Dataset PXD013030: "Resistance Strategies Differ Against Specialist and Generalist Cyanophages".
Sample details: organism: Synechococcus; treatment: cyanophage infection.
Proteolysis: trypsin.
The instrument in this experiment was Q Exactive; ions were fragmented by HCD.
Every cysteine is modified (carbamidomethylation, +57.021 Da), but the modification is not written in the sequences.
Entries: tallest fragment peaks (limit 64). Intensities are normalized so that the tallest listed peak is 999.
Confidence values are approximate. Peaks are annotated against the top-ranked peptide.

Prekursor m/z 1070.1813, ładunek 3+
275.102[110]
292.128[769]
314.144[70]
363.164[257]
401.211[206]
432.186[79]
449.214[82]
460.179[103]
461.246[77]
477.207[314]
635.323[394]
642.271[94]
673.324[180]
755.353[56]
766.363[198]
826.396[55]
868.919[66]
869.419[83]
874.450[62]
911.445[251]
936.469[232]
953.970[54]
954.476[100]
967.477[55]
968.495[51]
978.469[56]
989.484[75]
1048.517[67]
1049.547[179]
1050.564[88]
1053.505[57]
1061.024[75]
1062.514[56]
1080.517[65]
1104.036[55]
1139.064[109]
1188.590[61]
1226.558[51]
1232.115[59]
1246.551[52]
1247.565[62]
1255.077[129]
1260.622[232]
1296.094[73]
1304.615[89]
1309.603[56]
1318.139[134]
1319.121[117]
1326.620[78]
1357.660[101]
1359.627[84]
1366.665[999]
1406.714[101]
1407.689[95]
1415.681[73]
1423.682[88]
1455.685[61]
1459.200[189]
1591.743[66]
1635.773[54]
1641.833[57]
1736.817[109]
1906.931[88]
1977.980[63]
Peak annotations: b2-NH3 275.102; b2 292.128; int QAN 314.144; b3 363.164; y3 401.211; a4 449.214; b4-NH3 460.179; b4 477.207; y5 635.323; y6 766.363; y16²⁺ 868.919; y16²⁺ isotope 869.419; y8 936.469; y18²⁺ 953.970; y18²⁺ isotope 954.476; y19²⁺ 989.484; y9 1049.547; y22²⁺ 1139.064; y23²⁺ 1188.590; y24²⁺ 1232.115; y25²⁺ 1260.622; y26²⁺ 1318.139; y27-H2O²⁺ 1357.660; y27²⁺ 1366.665; y13 1406.714; y28²⁺ 1423.682; y29²⁺ 1459.200; y15 1635.773; y16 1736.817; y18 1906.931; y19 1977.980
Proposed sequence: YQANPN(+0.98)GSVADIAGITNDSGNVLGLMPHPER - near certain
PTMs: deamidation on N6
Calculated mass: 3207.5255 Da
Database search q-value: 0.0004
Measured neutral mass: 3207.522 Da
Order not fixed by the main ion series: Y1-Q2, A10-I12, G14-I15, N17-D18, S19-V22, G24-L25, P27-H28, P29-R31